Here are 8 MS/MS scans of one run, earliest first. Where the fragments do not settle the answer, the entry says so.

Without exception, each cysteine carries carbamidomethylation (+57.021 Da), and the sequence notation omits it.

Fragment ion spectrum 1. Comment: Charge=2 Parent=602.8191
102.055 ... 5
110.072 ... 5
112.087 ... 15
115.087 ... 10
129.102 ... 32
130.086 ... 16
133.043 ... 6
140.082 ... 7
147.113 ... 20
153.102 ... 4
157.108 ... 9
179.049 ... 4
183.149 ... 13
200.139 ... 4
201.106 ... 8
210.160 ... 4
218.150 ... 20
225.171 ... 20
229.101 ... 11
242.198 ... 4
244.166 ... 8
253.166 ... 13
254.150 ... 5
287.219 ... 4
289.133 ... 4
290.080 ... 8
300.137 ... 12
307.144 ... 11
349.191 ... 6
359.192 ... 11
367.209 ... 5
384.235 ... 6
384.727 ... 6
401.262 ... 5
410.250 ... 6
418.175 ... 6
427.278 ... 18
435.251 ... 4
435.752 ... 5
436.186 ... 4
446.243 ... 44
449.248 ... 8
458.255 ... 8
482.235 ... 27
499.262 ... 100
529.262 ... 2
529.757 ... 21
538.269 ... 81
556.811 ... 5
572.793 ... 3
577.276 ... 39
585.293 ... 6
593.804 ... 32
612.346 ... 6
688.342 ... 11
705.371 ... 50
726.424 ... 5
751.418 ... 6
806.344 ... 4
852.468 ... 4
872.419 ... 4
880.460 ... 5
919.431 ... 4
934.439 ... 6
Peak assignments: 147.113 -> y(1), 307.144 -> y(2), 436.186 -> y(3), 705.371 -> y(5), 934.439 -> y(7), 384.235 -> b(3), 499.262 -> b(4), 612.346 -> b(5), 384.727 -> b(6)++, 449.248 -> b(7)++, 529.262 -> b(8)++, 129.102 -> y(1)-H2O, 130.086 -> y(1)-NH3, 289.133 -> y(2)-H2O, 418.175 -> y(3)-H2O, 688.342 -> y(5)-NH3, 253.166 -> b(2)-NH3, 367.209 -> b(3)-NH3, 482.235 -> b(4)-NH3, 751.418 -> b(6)-NH3, 880.460 -> b(7)-NH3, 242.198 -> a(2), 593.804 -> precursor-NH3++, 290.080 -> internal EC, 102.055 -> E immonium, 112.087 -> R-NH3 immonium, 133.043 -> C(cam) immonium
Likeliest peptide: RINDIRECK picked at isotope +1
Certainty: secure, 99%
Alternative assignments: none in contention
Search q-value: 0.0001
Source protein: Nck-associated protein 1 (Nckap1, P28660)

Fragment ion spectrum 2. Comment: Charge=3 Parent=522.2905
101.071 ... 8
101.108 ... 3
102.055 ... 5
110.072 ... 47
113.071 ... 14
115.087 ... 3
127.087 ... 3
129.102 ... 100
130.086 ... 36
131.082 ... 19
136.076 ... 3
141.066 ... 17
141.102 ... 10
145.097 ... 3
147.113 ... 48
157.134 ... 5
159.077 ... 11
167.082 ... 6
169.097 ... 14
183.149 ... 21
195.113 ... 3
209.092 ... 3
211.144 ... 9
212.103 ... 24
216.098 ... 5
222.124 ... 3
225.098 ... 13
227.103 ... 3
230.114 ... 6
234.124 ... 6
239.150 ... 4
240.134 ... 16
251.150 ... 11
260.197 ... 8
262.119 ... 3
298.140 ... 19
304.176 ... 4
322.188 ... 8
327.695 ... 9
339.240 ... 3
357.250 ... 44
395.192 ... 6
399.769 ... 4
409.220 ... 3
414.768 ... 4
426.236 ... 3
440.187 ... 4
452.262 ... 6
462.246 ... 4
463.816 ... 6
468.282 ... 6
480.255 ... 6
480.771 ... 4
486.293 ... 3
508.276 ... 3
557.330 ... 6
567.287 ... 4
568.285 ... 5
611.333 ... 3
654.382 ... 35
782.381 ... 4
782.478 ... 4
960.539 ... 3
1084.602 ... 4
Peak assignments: 147.113 -> y(1), 260.197 -> y(2), 357.250 -> y(3), 486.293 -> y(4), 557.330 -> y(5), 654.382 -> y(6), 327.695 -> y(6)++, 782.478 -> y(7), 1084.602 -> y(10), 611.333 -> y(11)++, 159.077 -> b(2), 230.114 -> b(3), 480.255 -> b(5), 567.287 -> b(6), 782.381 -> b(8), 129.102 -> y(1)-H2O, 130.086 -> y(1)-NH3, 339.240 -> y(3)-H2O, 468.282 -> y(4)-H2O, 141.066 -> b(2)-H2O, 212.103 -> b(3)-H2O, 462.246 -> b(5)-H2O, 131.082 -> a(2), 452.262 -> a(5), 141.102 -> internal PA-CO, 169.097 -> internal PA, 183.149 -> internal PI-CO, 209.092 -> internal EP-H2O, 211.144 -> internal PI, 216.098 -> internal SQ, 225.098 -> internal HS, 227.103 -> internal EP, 251.150 -> internal LH, 298.140 -> internal PAE, 322.188 -> internal ALH, 395.192 -> internal PAEP, 409.220 -> internal ALHS, 426.236 -> internal KPAE, 440.187 -> internal HSSQ, 508.276 -> internal PAEPI, 101.071 -> Q immonium, 101.108 -> K immonium, 102.055 -> E immonium, 110.072 -> H immonium
Likeliest peptide: GTALHSSQKPAEPIK picked at isotope +1
Certainty: secure, 99%
Alternative assignments: none in contention
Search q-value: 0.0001
Source protein: Serine/threonine-protein kinase 25 (Stk25, Q9Z2W1)

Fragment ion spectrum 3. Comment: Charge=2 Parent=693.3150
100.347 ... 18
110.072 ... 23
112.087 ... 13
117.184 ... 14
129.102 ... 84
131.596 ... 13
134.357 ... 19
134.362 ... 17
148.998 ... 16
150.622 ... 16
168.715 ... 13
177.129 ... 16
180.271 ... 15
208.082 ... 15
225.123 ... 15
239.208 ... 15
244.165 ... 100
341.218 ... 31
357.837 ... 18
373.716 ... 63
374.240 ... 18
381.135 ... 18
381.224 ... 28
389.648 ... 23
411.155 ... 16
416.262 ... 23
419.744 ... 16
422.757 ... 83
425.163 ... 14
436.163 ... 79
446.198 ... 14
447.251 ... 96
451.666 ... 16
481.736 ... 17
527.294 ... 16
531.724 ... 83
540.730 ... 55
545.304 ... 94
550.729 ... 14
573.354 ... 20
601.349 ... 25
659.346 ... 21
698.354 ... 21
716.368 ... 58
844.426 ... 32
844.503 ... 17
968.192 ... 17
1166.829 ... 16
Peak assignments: 129.102 -> y(1)-H2O
Likeliest peptide: KCLDEEMNAFK picked at isotope +1
Certainty: uncertain, 60%
Alternative assignments: none in contention

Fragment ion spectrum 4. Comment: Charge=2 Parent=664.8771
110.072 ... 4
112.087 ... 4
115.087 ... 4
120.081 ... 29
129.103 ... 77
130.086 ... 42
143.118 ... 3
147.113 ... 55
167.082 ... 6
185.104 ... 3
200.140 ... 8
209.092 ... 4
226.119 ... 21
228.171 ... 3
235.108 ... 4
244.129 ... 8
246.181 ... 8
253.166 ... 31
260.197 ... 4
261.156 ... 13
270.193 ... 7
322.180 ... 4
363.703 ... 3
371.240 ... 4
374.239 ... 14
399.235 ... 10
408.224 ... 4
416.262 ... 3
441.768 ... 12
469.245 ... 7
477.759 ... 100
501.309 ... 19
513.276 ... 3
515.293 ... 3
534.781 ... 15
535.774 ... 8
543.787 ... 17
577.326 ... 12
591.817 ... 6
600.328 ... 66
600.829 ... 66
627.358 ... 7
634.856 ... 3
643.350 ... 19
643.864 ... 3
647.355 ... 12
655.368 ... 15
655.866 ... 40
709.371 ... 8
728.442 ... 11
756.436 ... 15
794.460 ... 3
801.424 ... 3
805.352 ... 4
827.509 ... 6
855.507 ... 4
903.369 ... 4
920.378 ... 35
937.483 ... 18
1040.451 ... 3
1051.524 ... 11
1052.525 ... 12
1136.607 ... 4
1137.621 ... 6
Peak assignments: 147.113 -> y(1), 260.197 -> y(2), 374.239 -> y(3), 270.193 -> b(2), 399.235 -> b(3), 513.276 -> b(4), 363.703 -> b(6)++, 477.759 -> b(8)++, 534.781 -> b(9)++, 129.103 -> y(1)-H2O, 130.086 -> y(1)-NH3, 253.166 -> b(2)-NH3, 709.371 -> b(6)-NH3, 937.483 -> b(8)-NH3, 469.245 -> b(8)-NH3++, 1051.524 -> b(9)-NH3, 371.240 -> a(3), 655.368 -> precursor-H2O++, 655.866 -> precursor-NH3++, 112.087 -> R-NH3 immonium, 1052.525 -> b(9)-NH3 M+1
Likeliest peptide: IRENRGLDNLK picked at isotope +1
Certainty: secure, 99%
Alternative assignments: none in contention
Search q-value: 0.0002
Source protein: Hexokinase-2 (Hk2, O08528)

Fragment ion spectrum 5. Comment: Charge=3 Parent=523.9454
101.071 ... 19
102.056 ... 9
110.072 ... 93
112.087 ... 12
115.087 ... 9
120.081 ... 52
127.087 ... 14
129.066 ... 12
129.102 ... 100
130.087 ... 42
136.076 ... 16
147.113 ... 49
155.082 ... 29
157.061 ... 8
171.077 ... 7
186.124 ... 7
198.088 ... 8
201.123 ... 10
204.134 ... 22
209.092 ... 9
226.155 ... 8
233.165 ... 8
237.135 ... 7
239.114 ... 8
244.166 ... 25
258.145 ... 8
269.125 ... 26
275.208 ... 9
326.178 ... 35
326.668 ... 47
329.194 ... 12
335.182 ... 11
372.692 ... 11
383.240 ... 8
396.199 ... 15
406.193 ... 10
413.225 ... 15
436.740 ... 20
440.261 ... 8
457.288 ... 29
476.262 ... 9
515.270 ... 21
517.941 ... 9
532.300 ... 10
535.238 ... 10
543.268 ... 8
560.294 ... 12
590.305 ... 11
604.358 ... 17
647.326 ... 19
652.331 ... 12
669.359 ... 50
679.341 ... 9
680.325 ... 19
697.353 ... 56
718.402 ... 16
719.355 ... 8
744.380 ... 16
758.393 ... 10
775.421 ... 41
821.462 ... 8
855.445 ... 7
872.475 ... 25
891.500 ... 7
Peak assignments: 147.113 -> y(1), 457.288 -> y(4), 604.358 -> y(5), 718.402 -> y(6), 775.421 -> y(7), 872.475 -> y(8), 436.740 -> y(8)++, 413.225 -> b(3), 560.294 -> b(4), 697.353 -> b(5), 129.102 -> y(1)-H2O, 130.087 -> y(1)-NH3, 383.240 -> y(3)-NH3, 440.261 -> y(4)-NH3, 758.393 -> y(7)-NH3, 855.445 -> y(8)-NH3, 239.114 -> b(2)-H2O, 396.199 -> b(3)-NH3, 543.268 -> b(4)-NH3, 679.341 -> b(5)-H2O, 680.325 -> b(5)-NH3, 101.071 -> a(1), 532.300 -> a(4), 669.359 -> a(5), 517.941 -> precursor-NH3+++, 127.087 -> internal PG-CO, 155.082 -> internal PG, 269.125 -> internal PGN, 110.072 -> H immonium, 112.087 -> R-NH3 immonium, 120.081 -> F immonium
Likeliest peptide: QQRFHPGNFGPRK picked at isotope +1
Certainty: secure, 99%
Alternative assignments: none in contention
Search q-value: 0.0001
Source protein: Small ribosomal subunit protein mS25 (Mrps25, Q9D125)

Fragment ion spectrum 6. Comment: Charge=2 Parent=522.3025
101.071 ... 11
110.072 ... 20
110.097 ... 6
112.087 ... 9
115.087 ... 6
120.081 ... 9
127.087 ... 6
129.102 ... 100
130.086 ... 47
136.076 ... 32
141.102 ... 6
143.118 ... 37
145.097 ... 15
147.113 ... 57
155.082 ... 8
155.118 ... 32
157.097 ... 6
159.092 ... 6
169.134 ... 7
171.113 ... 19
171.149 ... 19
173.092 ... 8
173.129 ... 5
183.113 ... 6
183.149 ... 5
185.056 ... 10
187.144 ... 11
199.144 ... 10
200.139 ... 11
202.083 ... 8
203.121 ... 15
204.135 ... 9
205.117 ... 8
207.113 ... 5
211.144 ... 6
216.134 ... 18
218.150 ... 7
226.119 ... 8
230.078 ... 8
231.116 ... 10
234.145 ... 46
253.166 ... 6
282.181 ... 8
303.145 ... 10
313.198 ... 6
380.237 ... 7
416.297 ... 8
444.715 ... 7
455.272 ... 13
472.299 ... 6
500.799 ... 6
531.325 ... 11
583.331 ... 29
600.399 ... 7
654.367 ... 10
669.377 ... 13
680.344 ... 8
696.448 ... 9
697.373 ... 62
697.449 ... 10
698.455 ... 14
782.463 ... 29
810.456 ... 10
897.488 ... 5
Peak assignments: 147.113 -> y(1), 234.145 -> y(2), 157.097 -> b(1), 313.198 -> b(2), 455.272 -> b(4), 583.331 -> b(5), 697.373 -> b(6), 810.456 -> b(7), 897.488 -> b(8), 130.086 -> y(1)-NH3, 216.134 -> y(2)-H2O, 680.344 -> b(6)-NH3, 129.102 -> a(1), 669.377 -> a(6), 782.463 -> a(7), 101.071 -> Q immonium, 112.087 -> R-NH3 immonium
Likeliest peptide: (carb)-IRAAQNISK
Certainty: favoured, 80%
Alternative assignments: none in contention

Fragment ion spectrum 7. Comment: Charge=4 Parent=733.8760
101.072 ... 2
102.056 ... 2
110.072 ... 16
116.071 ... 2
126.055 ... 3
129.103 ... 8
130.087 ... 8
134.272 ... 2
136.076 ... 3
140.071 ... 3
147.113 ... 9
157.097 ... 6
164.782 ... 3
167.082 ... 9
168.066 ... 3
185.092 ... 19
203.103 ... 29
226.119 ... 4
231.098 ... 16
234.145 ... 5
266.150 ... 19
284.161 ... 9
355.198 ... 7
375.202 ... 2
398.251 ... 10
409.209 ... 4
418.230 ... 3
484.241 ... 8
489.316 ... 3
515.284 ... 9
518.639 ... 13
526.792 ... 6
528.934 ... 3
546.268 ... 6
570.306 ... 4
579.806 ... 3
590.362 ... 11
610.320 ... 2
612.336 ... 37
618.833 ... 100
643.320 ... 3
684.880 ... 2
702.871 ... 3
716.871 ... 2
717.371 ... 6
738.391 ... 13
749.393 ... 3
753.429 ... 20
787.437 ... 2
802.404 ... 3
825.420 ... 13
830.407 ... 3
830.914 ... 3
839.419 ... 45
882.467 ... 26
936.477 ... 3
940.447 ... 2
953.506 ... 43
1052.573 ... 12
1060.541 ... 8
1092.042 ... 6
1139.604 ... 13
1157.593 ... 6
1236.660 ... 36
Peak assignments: 147.113 -> y(1), 234.145 -> y(2), 418.230 -> y(4), 515.284 -> y(5), 612.336 -> y(6), 749.393 -> y(7), 375.202 -> y(7)++, 1060.541 -> y(10), 1157.593 -> y(11), 398.251 -> b(4), 738.391 -> b(7), 716.871 -> b(14)++, 839.419 -> b(17)++, 936.477 -> b(19)++, 1092.042 -> b(22)++, 129.103 -> y(1)-H2O, 130.087 -> y(1)-NH3, 802.404 -> b(16)-NH3++, 830.407 -> b(17)-H2O++, 830.914 -> b(17)-NH3++, 157.097 -> internal SP-CO, 167.082 -> internal SP-H2O, 185.092 -> internal SP, 203.103 -> internal ET-CO, 226.119 -> internal PQ, 231.098 -> internal ET, 409.209 -> internal PPVD, 546.268 -> internal PPVDH, 643.320 -> internal PPPVDH, 101.072 -> Q immonium, 102.056 -> E immonium, 110.072 -> H immonium, 717.371 -> b(14)++ M+1
Likeliest peptide: RVAAPQDGSPRAPETSGPPPVDHPPPSSK picked at isotope +1
Certainty: probable, 90%
Alternative assignments: none in contention
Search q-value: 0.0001
Source protein: Steroid receptor RNA activator 1 (Sra1, Q80VJ2)

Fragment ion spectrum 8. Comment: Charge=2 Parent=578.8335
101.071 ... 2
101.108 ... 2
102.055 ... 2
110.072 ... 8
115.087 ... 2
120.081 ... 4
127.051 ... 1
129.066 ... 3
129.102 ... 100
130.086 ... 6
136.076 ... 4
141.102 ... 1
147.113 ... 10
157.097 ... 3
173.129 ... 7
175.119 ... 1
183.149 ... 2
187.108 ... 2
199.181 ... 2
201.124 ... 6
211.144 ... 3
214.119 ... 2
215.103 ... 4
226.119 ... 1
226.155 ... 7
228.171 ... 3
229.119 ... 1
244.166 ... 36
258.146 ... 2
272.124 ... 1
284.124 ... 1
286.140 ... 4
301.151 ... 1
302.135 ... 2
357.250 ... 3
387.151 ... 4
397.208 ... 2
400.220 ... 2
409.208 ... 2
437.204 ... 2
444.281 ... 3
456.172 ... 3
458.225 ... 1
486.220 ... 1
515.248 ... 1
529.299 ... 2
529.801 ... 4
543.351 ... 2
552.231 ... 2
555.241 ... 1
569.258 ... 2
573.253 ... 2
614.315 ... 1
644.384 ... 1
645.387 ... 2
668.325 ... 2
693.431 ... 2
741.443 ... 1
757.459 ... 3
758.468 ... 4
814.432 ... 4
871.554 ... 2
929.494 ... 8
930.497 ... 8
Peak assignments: 147.113 -> y(1), 244.166 -> y(2), 357.250 -> y(3), 444.281 -> y(4), 543.351 -> y(5), 929.494 -> y(9), 529.299 -> y(10)++, 228.171 -> b(2), 400.220 -> b(4), 614.315 -> b(6), 129.102 -> y(1)-H2O, 130.086 -> y(1)-NH3, 226.155 -> y(2)-H2O, 211.144 -> b(2)-NH3, 272.124 -> internal GDV, 284.124 -> internal DVS-H2O, 301.151 -> internal KGD, 302.135 -> internal DVS, 387.151 -> internal GDVD, 101.108 -> K immonium, 930.497 -> y(9) M+1
Likeliest peptide: VKGDVDVSLPK
Certainty: uncertain, 50%
Alternative assignments: VKGDVDVTVPK [uncertain, 40%]

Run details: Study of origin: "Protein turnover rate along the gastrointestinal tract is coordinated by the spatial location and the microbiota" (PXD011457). Organism of origin: Mus musculus. Sample conditions: fraction: SAX fraction pH 11. The digesting enzyme was trypsin. For these spectra the fragmentation method was HCD.